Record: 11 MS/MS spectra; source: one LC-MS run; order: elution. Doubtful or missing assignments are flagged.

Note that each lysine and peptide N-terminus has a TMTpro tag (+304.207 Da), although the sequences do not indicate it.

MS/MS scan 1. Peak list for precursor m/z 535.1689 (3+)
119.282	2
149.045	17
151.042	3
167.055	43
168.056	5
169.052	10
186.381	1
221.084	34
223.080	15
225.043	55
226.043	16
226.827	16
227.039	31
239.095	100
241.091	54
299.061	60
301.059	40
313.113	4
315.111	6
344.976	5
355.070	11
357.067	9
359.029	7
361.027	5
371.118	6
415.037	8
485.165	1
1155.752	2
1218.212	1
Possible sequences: unassigned
Neutral mass: 1602.485 Da

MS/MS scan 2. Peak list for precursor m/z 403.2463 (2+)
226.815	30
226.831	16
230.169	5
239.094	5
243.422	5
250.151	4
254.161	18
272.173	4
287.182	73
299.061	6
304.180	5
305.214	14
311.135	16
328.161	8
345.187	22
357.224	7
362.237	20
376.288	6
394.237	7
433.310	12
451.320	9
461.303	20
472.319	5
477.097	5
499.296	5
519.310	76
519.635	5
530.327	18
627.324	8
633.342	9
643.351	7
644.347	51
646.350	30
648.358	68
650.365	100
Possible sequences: no confident match
Neutral mass: 804.478 Da

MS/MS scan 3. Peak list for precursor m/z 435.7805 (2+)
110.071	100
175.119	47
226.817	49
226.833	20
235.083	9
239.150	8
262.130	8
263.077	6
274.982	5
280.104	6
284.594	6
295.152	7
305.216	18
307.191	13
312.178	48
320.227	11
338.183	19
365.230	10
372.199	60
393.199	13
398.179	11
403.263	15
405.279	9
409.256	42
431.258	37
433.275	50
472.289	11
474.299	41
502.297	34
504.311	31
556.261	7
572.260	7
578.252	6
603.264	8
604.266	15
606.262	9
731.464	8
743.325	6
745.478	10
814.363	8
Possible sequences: none found
Neutral mass: 869.546 Da

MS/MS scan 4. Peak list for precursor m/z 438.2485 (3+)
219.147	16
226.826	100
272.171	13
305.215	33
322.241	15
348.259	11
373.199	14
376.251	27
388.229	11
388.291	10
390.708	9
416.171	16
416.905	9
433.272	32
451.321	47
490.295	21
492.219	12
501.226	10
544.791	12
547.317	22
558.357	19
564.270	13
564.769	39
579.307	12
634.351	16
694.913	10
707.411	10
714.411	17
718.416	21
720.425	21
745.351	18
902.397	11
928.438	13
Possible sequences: unknown
Neutral mass: 1311.724 Da

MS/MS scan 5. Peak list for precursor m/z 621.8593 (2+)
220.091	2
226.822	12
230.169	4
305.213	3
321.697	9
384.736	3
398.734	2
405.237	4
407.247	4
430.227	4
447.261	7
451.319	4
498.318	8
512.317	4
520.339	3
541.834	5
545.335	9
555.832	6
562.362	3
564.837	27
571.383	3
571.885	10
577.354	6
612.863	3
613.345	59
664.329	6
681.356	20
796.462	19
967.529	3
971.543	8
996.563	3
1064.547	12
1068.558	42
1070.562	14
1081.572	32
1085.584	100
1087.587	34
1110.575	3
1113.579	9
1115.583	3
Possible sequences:
  TRPPGPLSN 60%
Neutral mass: 1241.704 Da
Peaks accounted for: 220.091 (y2), 430.227 (y4), 681.356 (y7), 562.362 (b2), 407.247 (b5^2), 512.317 (b7^2), 555.832 (b8^2), 664.329 (y7-NH3), 545.335 (b2-NH3), 796.462 (b5-NH3), 398.734 (b5-NH3^2), 447.261 (b6-NH3^2), 613.345 (precursor-NH3^2), 305.213 (cleaved tag)

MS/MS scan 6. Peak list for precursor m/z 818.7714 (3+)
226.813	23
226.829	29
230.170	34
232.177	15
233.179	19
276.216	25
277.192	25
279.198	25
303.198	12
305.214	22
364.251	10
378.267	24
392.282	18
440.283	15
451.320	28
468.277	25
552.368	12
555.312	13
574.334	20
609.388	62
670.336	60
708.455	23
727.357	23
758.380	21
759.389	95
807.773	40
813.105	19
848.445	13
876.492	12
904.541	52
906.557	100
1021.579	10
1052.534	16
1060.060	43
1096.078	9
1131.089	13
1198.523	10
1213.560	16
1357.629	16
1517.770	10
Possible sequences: unidentified
Neutral mass: 2453.292 Da

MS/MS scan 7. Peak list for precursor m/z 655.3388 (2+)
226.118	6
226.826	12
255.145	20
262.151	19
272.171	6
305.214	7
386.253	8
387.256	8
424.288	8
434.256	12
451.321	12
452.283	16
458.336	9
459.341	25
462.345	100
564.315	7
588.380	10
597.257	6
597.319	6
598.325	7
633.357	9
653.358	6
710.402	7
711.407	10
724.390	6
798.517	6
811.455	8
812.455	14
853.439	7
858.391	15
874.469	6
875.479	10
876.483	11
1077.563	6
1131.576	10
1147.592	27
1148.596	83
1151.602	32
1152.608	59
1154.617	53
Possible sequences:
  FPPSAEDSR 30%
Neutral mass: 1308.663 Da
Peaks accounted for: 262.151 (y2), 858.391 (y8), 452.283 (b1), 424.288 (a1), 305.214 (cleaved tag)
Looks chimeric with: YAGGAEENAPLHK (3+), giving 451.321 (y1), 588.380 (y2), 653.358 (b4), 724.390 (b5), 798.517 (y4), 853.439 (b6)

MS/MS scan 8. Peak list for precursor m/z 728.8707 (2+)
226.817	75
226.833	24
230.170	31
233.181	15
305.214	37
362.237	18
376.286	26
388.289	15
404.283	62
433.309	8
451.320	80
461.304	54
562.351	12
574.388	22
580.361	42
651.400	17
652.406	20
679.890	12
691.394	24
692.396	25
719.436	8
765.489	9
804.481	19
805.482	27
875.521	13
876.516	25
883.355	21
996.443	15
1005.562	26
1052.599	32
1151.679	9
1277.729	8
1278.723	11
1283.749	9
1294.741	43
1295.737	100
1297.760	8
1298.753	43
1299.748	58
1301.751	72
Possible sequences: unassigned
Neutral mass: 1455.727 Da
Several fragments fit a peptide of similar m/z: VGTELAEK (2+), giving 451.320 (y1), 461.304 (b2), 562.351 (b3), 580.361 (y2), 651.400 (y3), 691.394 (b4), 804.481 (b5), 875.521 (b6)

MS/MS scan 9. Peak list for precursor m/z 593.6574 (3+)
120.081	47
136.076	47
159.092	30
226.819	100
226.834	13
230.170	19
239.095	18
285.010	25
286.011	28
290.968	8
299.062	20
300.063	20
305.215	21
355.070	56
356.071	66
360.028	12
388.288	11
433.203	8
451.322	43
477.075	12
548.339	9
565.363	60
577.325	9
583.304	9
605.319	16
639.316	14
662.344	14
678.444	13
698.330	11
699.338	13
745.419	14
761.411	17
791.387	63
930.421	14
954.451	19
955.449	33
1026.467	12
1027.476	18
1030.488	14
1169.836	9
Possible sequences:
  NGEGEYFINK 98%
Species: Bdellovibrio bacteriovorus
Neutral mass: 1777.950 Da
Residues the ladder does not order: N1-E3
Peaks accounted for: 451.322 (y1), 565.363 (y2), 678.444 (y3), 605.319 (b3), 662.344 (b4), 791.387 (b5), 954.451 (b6), 548.339 (y2-NH3), 577.325 (a3), 120.081 (imm. F), 136.076 (imm. Y), 305.215 (cleaved tag)

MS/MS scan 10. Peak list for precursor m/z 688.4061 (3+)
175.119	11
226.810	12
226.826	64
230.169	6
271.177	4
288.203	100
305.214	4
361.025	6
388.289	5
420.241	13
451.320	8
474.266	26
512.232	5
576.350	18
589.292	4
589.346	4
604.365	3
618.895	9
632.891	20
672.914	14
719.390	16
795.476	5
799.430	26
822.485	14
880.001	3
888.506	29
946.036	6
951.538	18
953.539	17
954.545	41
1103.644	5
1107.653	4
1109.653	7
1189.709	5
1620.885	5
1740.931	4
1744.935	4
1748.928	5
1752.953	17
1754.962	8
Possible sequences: not identified
Neutral mass: 2062.196 Da

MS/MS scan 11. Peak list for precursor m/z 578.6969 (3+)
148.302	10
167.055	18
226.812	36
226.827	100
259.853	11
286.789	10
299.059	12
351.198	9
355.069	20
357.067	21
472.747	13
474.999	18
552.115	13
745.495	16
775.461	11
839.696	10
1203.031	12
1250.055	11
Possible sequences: none found
Neutral mass: 1733.069 Da

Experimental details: Material from Bdellovibrio bacteriovorus HD100 was analysed. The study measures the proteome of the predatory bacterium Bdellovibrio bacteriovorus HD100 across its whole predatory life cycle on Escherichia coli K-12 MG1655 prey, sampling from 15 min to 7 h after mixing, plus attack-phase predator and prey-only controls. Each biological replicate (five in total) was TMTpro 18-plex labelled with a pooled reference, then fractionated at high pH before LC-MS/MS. The sample: strain: HD100 and K-12 MG1655; material: cell pellet; genotype: wild type; medium: Ca/HEPES buffer. Protease: trypsin. The spectra were recorded on Orbitrap Fusion Lumos.